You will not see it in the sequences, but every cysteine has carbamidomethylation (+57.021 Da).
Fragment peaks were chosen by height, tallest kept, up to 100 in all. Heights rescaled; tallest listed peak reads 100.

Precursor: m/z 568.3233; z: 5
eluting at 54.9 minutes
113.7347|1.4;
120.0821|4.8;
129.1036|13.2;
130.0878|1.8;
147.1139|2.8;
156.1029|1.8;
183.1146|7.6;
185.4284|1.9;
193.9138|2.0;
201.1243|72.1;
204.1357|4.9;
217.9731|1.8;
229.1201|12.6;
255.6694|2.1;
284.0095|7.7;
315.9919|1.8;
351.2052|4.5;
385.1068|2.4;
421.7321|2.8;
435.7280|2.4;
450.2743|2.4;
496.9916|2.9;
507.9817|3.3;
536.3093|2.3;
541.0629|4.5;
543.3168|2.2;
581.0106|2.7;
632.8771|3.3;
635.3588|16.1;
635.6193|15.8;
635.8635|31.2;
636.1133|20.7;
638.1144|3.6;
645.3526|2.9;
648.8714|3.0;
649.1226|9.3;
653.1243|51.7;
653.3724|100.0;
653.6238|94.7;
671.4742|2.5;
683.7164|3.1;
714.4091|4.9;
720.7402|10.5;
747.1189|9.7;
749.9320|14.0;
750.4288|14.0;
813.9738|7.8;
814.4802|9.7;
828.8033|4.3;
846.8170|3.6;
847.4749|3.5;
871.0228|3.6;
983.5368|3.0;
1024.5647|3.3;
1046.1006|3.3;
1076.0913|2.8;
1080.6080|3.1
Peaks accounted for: {"y1": 147.1139, "y2": 204.1357, "y3": 351.2052, "y4": 450.2743, "y11^2": 632.8771, "y12^2": 714.4091, "y13^2": 749.9320, "y14^2": 813.9738, "y22^3": 846.8170, "b2": 229.1201, "y1-H2O": 129.1036, "y1-NH3": 130.0878, "a2": 201.1243, "Imm-F": 120.0821, "y13^2 iso1": 750.4288, "y14^2 iso1": 814.4802}
First choice: DLAGNEQRTLIKAYGIRFDIIVFGK - 90%
Chemical formula: C130H209N35O36
Theoretical neutral mass: 2836.5599 Da
Precursor mass error: +7.1 ppm
Matched intensity: 28%
Cleavages seen: 10 of 24
Order not shown by the fragments: D1-L2, G4-I11, G15-I21

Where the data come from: In terms of species, the sample is from Homo sapiens. The protease used was trypsin. Precursors were fragmented using HCD.